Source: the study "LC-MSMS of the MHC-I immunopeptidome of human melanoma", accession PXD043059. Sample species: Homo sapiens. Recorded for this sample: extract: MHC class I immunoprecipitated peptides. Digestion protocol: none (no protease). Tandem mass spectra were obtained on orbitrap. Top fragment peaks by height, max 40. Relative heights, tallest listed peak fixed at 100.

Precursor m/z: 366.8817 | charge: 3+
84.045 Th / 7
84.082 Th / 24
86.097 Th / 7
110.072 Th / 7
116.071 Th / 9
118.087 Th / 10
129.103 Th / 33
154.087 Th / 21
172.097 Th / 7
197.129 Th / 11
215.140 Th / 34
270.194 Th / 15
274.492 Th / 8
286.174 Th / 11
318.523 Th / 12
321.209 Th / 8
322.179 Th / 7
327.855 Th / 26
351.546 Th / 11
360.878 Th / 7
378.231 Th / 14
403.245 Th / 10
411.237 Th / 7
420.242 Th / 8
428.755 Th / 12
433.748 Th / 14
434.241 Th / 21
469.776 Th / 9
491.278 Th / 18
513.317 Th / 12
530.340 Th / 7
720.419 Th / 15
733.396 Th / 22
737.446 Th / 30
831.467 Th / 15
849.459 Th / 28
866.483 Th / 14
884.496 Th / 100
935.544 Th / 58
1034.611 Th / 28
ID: RLKDKNEPV
Reliability: firm
Mods: none | Formula: C47H83N15O15 | Share of listed intensity explained: 48% | Protein: Phospholipase D1 (PLD1, Q13393) | Protein positions: 524-532 | Protein's organism: Homo sapiens | Stretches of unproven order: R1-L2, K3-D4
Fragment assignments:
84.045: Imm-E-18
84.082: Imm-K-17
86.097: Imm-L/I
118.087: y1
197.129: y2-18
215.140: y2
270.194: b2
321.209: b5^2
360.878: precursor-18^3
378.231: b6^2
433.748: b7-18^2
434.241: b7-17^2
491.278: b8^2
513.317: b4
737.446: b6-18
866.483: b7-18
884.496: b7